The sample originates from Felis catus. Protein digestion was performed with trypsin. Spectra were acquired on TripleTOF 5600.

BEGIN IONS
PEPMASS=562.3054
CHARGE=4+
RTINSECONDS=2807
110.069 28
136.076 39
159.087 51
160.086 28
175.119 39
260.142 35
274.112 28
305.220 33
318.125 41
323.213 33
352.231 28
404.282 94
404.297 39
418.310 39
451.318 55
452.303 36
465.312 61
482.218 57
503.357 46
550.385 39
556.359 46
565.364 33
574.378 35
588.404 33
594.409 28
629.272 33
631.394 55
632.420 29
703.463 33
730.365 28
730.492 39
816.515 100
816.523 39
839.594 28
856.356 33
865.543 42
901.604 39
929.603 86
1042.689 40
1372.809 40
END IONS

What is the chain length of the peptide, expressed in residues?
Residues: 17.

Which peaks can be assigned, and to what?
175.119,y1
318.125,y2-NH3
465.312,b5++
482.218,y3
556.359,b7-H2O++
565.364,b7++
816.523,b4
929.603,b5
1042.689,b6
1372.809,b10

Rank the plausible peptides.
[+304.2054]-RLELLLSAGDSGTFFC[+57.0215]R - 99%

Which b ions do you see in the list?
b4, b5, b6, b7 and b10.

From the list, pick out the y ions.
y1 and y3.

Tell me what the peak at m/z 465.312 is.
Peak m/z 465.312 -> b5++: the first 5 residues (RLELL), charge 2+.

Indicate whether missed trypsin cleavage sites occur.
1 skipped, after R1.